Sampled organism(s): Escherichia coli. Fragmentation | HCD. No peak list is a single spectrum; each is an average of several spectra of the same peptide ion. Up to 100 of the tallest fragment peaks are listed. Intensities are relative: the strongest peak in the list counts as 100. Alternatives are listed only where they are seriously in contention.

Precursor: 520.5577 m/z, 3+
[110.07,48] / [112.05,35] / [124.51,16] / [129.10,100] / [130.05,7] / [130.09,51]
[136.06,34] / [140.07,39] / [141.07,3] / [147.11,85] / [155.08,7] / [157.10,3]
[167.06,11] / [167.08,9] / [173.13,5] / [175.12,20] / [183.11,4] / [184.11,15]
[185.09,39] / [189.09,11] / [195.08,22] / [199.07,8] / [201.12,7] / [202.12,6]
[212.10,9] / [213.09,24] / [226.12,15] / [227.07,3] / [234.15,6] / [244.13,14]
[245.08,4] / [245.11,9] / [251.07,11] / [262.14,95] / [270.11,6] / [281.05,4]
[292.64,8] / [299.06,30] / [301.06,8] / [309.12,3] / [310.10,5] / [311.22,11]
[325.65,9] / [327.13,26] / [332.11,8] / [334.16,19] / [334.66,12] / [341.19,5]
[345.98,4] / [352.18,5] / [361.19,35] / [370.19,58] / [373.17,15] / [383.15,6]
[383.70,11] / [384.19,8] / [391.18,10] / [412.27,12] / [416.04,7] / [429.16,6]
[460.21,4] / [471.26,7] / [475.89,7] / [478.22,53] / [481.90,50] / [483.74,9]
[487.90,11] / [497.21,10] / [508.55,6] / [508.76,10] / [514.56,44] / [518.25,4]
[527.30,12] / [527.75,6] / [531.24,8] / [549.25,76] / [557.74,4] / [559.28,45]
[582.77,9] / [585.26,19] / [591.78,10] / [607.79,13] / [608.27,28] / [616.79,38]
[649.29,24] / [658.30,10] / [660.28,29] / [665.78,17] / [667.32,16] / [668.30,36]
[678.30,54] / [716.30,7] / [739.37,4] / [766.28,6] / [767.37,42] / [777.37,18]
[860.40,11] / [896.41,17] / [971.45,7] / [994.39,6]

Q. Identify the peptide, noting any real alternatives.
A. QTDTRT(+79.97)VEASEDK
Match probability: 0.95
Competing matches: n/a

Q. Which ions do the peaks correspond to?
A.
129.10 → y1-H2O
262.14 → y2
147.11 → y1
549.25 → y5
678.30 → y6
478.22 → y4
130.09 → y1-NH3
559.28 → y10-H3PO4++
514.56 → prec-H2O+++
616.79 → y11-H3PO4++
660.28 → y6-H2O
608.27 → y10++
327.13 → b3-H2O
213.09 → b2-NH3
777.37 → y7
665.78 → y11++
667.32 → y12-H3PO4++
373.17 → y3-H2O
244.13 → y2-H2O
487.90 → prec-H3PO4+++
860.40 → y8-H3PO4
658.30 → b12-H3PO4++
391.18 → y3
508.76 → y9-H3PO4++
497.21 → b8-H2O++
245.11 → y2-NH3
212.10 → b2-H2O
292.64 → b5-H2O++
332.11 → SED internal
531.24 → y5-H2O
716.30 → y12++
429.16 → b4-NH3
766.28 → b6-NH3
383.15 → b6-H2O++
994.39 → b8-NH3
202.12 → a2
460.21 → y4-H2O
557.74 → y9++
245.08 → ED internal
227.07 → ED-H2O internal

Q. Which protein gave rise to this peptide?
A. Peptide chain release factor RF3 (prfC, P0A7I4), residues 283 to 295.